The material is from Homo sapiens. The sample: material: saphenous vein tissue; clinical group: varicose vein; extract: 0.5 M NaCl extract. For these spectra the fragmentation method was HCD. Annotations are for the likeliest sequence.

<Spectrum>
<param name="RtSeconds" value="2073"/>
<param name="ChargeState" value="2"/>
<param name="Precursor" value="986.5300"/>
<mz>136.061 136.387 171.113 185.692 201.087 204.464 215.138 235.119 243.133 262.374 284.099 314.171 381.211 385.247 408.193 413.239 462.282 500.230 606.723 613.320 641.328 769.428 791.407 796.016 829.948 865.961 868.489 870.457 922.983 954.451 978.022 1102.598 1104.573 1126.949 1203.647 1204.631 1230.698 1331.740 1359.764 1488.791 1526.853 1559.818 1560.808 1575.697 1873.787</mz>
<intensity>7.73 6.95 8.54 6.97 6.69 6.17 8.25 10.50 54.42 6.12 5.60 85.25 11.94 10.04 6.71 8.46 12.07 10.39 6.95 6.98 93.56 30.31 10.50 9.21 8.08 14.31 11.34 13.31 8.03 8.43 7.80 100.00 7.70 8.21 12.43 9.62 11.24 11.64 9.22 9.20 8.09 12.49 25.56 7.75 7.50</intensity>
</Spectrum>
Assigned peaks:
mz,ion
381.211,y3 +FSK
641.328,y5 +PY
769.428,y6 +K
868.489,y7 +V
1102.598,y9 +PH
1230.698,y10 +K
1359.764,y11 +E
1488.791,y12 +E
1559.818,y13 +A
829.948,y14++ +V
243.133,b2 +LE
314.171,b3 +A
413.239,b4 +V
613.320,b6 +AE
870.457,b8 +EK
1104.573,b10 +PH
1203.647,b11 +V
1331.740,b12 +K
215.138,a2
385.247,a4
978.022,prec-NH3++
171.113,internal AV
201.087,internal EA
235.119,internal PH
408.193,internal PYF
462.282,internal KPHV
Match: LEAVAEEKPHVKPYFSK
P(correct): 0.99
Error: -0.6 ppm; Share of listed intensity explained: 77%; Bond coverage: 11 of 16; From protein: Myosin light chain kinase, smooth muscle (MYLK, Q15746); Residues: 1797-1813; Protein's organism: Homo sapiens; Observed mass: 1971.045 Da; Order not fixed by the main ion series: L1-E2, P9-H10, P13-Y14, F15-K17